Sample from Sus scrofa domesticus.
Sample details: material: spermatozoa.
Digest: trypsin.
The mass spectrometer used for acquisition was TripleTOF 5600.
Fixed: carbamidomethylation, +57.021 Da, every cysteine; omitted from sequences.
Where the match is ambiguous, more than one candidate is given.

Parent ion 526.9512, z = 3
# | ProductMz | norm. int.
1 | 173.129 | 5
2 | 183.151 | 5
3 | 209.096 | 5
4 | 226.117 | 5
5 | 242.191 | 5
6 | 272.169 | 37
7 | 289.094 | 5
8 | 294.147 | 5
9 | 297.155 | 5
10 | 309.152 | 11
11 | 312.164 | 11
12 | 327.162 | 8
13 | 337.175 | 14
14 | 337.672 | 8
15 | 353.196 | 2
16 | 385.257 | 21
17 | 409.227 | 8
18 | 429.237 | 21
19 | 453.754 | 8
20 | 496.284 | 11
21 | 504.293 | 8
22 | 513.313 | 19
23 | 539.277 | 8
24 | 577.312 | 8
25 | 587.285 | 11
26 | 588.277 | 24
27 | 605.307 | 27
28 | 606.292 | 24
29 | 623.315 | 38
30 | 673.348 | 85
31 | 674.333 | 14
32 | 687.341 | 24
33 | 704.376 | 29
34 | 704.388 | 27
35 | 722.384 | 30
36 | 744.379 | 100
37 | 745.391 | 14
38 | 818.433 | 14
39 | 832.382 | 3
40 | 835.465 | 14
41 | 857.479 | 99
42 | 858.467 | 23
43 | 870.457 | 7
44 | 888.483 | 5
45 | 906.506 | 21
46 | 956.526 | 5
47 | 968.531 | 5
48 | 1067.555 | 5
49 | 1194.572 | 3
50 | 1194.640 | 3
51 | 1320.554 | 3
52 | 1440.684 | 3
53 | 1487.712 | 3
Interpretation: QPAPQTVLACQLPR - confident, 99%
Elemental formula: C68H115N21O20S | Calculated mass: 1577.8348 Da | Error: -1.9 ppm | Intensity explained: 70% | Stretches of unproven order: Q1-P2, P4-T6, P13-R14
Matched peaks: 209.096 is b(2)-17 | 226.117 is b(2) | 272.169 is y(2) | 289.094 is internal CQ | 297.155 is b(3) | 337.175 is y(5)^2 | 385.257 is y(3) | 429.237 is y(7)^2 | 496.284 is y(4)-17 | 513.313 is y(4) | 605.307 is b(6)-18 | 606.292 is b(6)-17 | 623.315 is b(6) | 673.348 is y(5) | 704.376 is b(7)-18 | 722.384 is b(7) | 744.379 is y(6) | 818.433 is b(8)-17 | 835.465 is b(8) | 857.479 is y(7) | 888.483 is b(9)-18 | 906.506 is b(9) | 956.526 is y(8) | 1194.572 is b(11)